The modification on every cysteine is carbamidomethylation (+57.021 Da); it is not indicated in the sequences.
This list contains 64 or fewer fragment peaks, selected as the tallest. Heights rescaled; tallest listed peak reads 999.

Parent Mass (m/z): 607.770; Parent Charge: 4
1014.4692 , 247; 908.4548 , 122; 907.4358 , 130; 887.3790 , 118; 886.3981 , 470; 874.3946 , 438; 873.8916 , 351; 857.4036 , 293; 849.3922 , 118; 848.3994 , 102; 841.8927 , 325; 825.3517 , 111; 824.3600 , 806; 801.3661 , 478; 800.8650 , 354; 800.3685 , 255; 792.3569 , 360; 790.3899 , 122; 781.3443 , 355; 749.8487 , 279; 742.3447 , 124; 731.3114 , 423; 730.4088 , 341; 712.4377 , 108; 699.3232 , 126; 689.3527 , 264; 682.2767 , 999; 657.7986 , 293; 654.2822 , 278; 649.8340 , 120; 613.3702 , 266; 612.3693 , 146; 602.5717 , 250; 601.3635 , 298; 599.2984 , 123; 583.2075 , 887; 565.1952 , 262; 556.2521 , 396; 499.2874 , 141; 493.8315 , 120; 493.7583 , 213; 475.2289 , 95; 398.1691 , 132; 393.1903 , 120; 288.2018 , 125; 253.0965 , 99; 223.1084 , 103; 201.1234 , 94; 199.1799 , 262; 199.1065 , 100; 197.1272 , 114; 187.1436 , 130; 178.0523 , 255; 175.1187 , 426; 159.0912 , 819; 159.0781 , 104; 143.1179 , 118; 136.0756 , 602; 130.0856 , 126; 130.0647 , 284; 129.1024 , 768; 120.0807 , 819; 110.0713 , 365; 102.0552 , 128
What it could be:
  HGTDDGVVWM[Oxidation]NWKGSWYSMR | firm, 99%
Explained intensity: 51%; Bonds covered: 10 of 19; Source protein: Fibrinogen beta chain (FGB, P02675); Taxon: Homo sapiens; Order not fixed by the main ion series: H1-G6, N11-W12, G14-W16, S18-M19
Fragment annotation: 110.0713: Imm-H; 136.0756: Imm-Y; 159.0912: Imm-W; 175.1187: y1; 393.1903: y3; 556.2521: y4; 565.1952: b6-H2O; 583.2075: b6; 654.2822: a7; 657.7986: y10^2+; 682.2767: b7; 699.3232: y11-CH4SO^2+; 731.3114: y11^2+; 781.3443: b8; 792.3569: y12-CH4SO^2+; 824.3600: y12^2+; 841.8927: y13-CH4SO^2+; 873.8916: y13^2+; 874.3946: y13^2+ 13C; 886.3981: y7; 1014.4692: y8

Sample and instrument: The sample is from Homo sapiens. The sample: clinical group: acute myeloid leukemia; method: Q Exactive LC-MS/MS. Proteolysis was carried out with trypsin. Fragmentation was done with HCD.